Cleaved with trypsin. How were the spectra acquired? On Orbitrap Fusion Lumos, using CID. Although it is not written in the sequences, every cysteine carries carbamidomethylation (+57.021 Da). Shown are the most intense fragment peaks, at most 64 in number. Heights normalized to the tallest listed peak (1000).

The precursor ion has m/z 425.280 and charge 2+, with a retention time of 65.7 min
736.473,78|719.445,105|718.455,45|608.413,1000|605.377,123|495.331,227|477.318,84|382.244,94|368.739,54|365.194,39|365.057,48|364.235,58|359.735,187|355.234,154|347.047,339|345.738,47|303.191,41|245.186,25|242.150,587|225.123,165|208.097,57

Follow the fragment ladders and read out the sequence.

For precursor m/z 425.280 and charge 2+: neutral mass 848.545 Da.

Stepping through the y ions from the C-terminus, beginning from water plus a proton (19.018):
y2 245.186: +226.168 = perhaps L/I + L/I
y3 382.244: +137.058 = H
y4 495.331: +113.087 = L/I
y5 608.413: +113.082 = L/I
y6 736.473: +128.060 = Q
Whole peptide (MH+) minus the last y ion: 113.08 = L/I

Beginning at a proton (1.007), read the b ions from the N-terminus:
b2 242.150: +241.143 = possibly L/I + Q (order not shown)
b3 355.234: +113.084 = L/I
b5 605.377: +250.143 = possibly H + L/I (order not shown)
b6 718.455: +113.078 = L/I
Last b ion to MH+ minus water: 113.09 = L/I

For the matched peptide, IQILHIL, the calculated mass is 848.548 Da. The mass differences alone cannot distinguish L from I.

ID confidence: 98%
Assignments:
225.123 → b2-NH3
242.150 → b2
245.186 → y2
303.191 → b5(2+)
355.234 → b3
359.735 → b6(2+)
364.235 → y3-H2O
368.739 → y6(2+)
382.244 → y3
477.318 → y4-H2O
495.331 → y4
605.377 → b5
608.413 → y5
718.455 → b6
719.445 → y6-NH3
736.473 → y6